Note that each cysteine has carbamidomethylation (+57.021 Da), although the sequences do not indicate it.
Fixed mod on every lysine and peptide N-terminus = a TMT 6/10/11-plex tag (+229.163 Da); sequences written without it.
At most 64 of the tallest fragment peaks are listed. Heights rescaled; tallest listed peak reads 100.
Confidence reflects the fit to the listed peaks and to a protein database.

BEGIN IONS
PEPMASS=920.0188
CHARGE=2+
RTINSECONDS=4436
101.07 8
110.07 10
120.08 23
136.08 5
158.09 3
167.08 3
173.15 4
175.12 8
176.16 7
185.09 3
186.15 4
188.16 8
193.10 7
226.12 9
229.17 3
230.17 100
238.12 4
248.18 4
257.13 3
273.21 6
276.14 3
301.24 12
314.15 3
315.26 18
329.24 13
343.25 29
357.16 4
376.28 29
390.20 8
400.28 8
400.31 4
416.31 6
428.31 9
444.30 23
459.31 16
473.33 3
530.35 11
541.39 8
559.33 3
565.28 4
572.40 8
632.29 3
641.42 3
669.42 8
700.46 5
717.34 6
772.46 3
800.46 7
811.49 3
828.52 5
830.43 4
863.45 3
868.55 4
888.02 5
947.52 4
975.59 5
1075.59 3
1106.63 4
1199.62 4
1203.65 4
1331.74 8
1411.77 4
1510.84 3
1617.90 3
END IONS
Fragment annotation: 376.28 y1 +K, 343.25 b1 +L, 444.30 b2 +T, 669.42 b4 +PQ, 800.46 b5 +M, 947.52 b6 +F, 1075.59 b7 +Q, 1203.65 b8 +Q, 459.31 y2-CH4SO, 572.40 y3-CH4SO, 700.46 y4-CH4SO, 828.52 y5-CH4SO, 975.59 y6-CH4SO, 1106.63 y7-CH4SO, 1331.74 y9-CH4SO, 315.26 a1, 416.31 a2, 641.42 a4, 772.46 a5, 888.02 p-CH4SO(2+), 357.16 PQM internal, 632.29 PQMFQ internal, 101.07 imm. Q, 120.08 imm. F, 230.17 tag ion
Candidate: LTPQMFQQLM[+15.9949]K - 99%
Chemical formula: C77[13C]8H141N17[15N]2O21S2; Monoisotopic mass: 1838.0200 Da; Protein: Eukaryotic translation initiation factor 4 gamma 1 (Eif4g1, Q6NZJ6); Order not shown by the fragments: P3-Q4, L9-M10
Further peaks fit a co-eluting peptide: VVLVNNILQNAQER/2 at m/z 920.04, with 175.12 y1, 428.31 b2, 541.39 b3, 868.55 b6, 1199.62 y10, 1411.77 y12, 1510.84 y13

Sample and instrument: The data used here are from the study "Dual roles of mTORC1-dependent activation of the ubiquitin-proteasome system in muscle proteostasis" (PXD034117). The sample was sourced from Mus musculus. Proteolysis: trypsin. The data come from Q Exactive HF.